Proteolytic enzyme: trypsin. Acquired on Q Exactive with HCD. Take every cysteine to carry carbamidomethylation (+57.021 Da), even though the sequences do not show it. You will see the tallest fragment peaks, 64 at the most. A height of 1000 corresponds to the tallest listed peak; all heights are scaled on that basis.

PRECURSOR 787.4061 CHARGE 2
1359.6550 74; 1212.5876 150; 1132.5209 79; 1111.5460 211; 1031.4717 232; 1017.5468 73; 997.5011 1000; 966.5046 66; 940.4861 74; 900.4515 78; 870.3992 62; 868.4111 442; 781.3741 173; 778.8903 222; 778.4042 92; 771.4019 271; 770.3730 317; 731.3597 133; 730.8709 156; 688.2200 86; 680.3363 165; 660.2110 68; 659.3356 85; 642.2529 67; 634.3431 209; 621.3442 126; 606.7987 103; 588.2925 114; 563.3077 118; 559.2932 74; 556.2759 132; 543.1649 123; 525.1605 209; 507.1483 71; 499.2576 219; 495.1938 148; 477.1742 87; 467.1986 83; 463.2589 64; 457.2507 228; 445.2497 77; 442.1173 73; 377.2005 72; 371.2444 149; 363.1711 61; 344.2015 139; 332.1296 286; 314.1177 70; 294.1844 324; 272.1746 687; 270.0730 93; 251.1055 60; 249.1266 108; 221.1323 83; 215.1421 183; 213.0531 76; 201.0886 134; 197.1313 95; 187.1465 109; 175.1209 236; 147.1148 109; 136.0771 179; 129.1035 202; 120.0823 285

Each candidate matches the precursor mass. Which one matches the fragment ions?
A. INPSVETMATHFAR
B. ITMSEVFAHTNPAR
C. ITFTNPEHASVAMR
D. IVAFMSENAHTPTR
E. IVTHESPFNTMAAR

Chosen: C (ITFTNPEHASVAMR). Looking at matched b and y ions, we get 1 for A, 5 for B, 16 for C, 1 for D and 1 for E.

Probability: 0.99
Fragment annotation: {"y1": 175.1209, "y3": 377.2005, "y5": 563.3077, "y6": 634.3431, "y7": 771.4019, "y8": 900.4515, "y9": 997.5011, "y9^2": 499.2576, "y10": 1111.5460, "y10^2": 556.2759, "y11": 1212.5876, "y11^2": 606.7987, "y12": 1359.6550, "y12^2": 680.3363, "b2": 215.1421, "b4": 463.2589, "b2-18": 197.1313, "b3-18": 344.2015, "b4-18": 445.2497, "b5-18": 559.2932, "a2": 187.1465, "prec-18^2": 778.4042, "prec-17^2": 778.8903, "internal TF-28": 221.1323, "internal TF": 249.1266, "internal FTN": 363.1711, "immonium F": 120.0823}